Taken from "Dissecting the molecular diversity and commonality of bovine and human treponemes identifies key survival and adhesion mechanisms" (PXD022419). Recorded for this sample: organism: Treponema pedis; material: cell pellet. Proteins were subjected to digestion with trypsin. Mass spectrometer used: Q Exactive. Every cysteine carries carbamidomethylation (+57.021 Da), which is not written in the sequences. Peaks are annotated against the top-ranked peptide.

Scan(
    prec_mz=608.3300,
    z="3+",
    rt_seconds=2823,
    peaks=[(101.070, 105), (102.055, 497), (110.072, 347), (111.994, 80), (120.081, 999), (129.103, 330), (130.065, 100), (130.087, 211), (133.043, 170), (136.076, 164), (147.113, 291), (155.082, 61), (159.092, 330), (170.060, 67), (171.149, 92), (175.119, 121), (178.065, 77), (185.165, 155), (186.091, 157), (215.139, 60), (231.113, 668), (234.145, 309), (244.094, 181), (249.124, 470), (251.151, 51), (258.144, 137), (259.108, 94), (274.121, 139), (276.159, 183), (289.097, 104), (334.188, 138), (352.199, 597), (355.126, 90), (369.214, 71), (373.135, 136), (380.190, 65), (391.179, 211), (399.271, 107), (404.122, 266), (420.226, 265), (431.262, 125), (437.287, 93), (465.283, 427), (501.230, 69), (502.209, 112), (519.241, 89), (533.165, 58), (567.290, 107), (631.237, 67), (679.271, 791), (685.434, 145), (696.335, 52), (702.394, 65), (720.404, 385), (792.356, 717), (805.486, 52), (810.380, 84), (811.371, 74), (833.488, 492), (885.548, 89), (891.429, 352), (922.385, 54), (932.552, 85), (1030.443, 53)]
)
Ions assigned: 147.113 [y1], 276.159 [y2], 391.179 [y3], 519.241 [y4], 679.271 [y5], 792.356 [y6], 891.429 [y7], 215.139 [b2], 352.199 [b3], 465.283 [b4], 720.404 [b7], 833.488 [b8], 932.552 [b9], 129.103 [y1-H2O], 130.087 [y1-NH3], 258.144 [y2-H2O], 501.230 [y4-H2O], 502.209 [y4-NH3], 334.188 [b3-H2O], 702.394 [b7-H2O], 437.287 [a4], 244.094 [internal-QD], 251.151 [internal-HI], 274.121 [internal-IC], 289.097 [internal-CQ], 355.126 [internal-QDE-H2O], 369.214 [internal-IPTG], 373.135 [internal-QDE], 404.122 [internal-CQD], 533.165 [internal-CQDE], 101.070 [Imm-Q], 102.055 [Imm-E], 110.072 [Imm-H], 133.043 [Imm-C(cam)]
First choice: LTHIPTGLVVICQDEK (medium) or ITHLPTGLVVICQDEK (very low)
Further peaks fit a co-eluting peptide: EFENEFWSK [z=2] - 234.145 [y2], 420.226 [y3], 567.290 [y4], 696.335 [y5], 810.380 [y6]